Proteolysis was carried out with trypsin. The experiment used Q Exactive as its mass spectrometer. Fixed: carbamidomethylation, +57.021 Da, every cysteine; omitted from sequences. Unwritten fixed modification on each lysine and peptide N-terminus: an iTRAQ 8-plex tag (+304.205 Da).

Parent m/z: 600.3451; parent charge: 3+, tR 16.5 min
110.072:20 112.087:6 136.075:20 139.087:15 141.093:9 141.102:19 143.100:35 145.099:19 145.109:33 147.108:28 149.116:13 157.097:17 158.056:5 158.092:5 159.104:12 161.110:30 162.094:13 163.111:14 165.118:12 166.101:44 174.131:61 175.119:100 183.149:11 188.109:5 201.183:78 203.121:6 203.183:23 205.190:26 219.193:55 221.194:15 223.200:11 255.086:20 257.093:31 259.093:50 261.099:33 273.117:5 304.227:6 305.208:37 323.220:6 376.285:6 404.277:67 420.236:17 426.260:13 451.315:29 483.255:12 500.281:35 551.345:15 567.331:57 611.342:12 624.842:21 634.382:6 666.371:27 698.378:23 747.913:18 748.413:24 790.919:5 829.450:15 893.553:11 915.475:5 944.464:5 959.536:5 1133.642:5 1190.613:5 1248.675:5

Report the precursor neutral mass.
1798.013 Da = 3 × (m/z − 1.00728).

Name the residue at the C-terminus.
Arginine, i.e. R.

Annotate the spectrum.
112.087 = immonium R-NH3, 158.092 = y1-NH3, 175.119 = y1, 273.117 = y2-NH3, 376.285 = a1, 404.277 = b1, 483.255 = y4-NH3, 500.281 = y4, 551.345 = b2, 567.331 = y8 2+, 624.842 = y9 2+, 634.382 = internal GSGK, 666.371 = b3, 698.378 = y10 2+, 1133.642 = y8, 1248.675 = y9

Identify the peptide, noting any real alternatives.
#1 VFN[+0.9840]GSGKPIDR, almost certain, 99%

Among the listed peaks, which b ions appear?
b1, b2 and b3.

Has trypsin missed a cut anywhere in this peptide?
Missed sites: 0.

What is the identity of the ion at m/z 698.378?
m/z 698.378 is assigned as y10 2+, that is, the last 10 residues (FNGSGKPIDR), charge 2+.

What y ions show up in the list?
y1, y4, y8, y9 and y10.